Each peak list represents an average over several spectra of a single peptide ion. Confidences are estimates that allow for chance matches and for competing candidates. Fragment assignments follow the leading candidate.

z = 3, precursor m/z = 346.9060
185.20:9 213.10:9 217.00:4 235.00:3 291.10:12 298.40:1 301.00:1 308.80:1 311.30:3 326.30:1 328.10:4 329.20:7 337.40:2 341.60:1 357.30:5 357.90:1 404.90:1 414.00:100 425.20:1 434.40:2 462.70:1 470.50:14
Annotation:
y7 2+ 414.00
y8 2+ 470.50
a2 185.20
b2 213.10
y3-H2O 329.20
y6 2+ 357.30
Peptide matches:
- VLLLRPTVK (99%)
Monoisotopic mass: 1037.6961 Da | Intensity explained: 78% | Backbone bonds with an ion: 3 of 8 | Stretches of unproven order: L4-K9

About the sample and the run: Taxonomy: Schizosaccharomyces pombe. The fragmentation method was CID. Fragments were measured at unit resolution, so match them within 0.5 m/z.